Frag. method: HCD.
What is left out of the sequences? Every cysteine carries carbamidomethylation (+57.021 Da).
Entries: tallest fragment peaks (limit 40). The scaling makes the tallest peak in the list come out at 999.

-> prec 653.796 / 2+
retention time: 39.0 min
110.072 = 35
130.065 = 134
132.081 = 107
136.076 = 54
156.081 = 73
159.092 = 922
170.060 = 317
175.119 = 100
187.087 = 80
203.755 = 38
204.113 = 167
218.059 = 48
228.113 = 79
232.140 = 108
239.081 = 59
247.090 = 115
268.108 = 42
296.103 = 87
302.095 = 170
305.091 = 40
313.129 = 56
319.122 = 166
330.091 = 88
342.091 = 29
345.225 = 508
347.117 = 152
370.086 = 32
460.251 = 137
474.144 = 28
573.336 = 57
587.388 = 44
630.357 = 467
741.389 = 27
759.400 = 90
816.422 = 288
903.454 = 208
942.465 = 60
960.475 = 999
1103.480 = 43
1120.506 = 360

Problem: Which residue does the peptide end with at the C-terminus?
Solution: Residue: arginine (R).

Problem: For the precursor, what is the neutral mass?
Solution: The value is 1305.577 Da, the product of (m/z − 1.00728) and 2.

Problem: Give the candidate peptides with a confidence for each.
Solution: WCGSGEGLDLGR
Posterior probability: 99%

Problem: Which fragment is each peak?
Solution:
175.119 y1
232.140 y2
345.225 y3
460.251 y4
573.336 y5
630.357 y6
759.400 y7
816.422 y8
903.454 y9
960.475 y10
1120.506 y11
347.117 b2
741.389 y7-H2O
942.465 y10-H2O
1103.480 y11-NH3
319.122 a2
218.059 int CG
305.091 int CGS
159.092 Imm-W

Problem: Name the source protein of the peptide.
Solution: N(6)-adenosine-methyltransferase non-catalytic subunit METTL14 (METTL14, Q9HCE5), residues 234 to 245.

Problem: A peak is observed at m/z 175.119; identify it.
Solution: m/z 175.119, ion y1, the last residue (R), charge 1+.

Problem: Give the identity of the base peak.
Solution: The ion y10 accounts for m/z 960.475: the last 10 residues (GSGEGLDLGR), charge 1+.

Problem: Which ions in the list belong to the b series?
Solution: b2.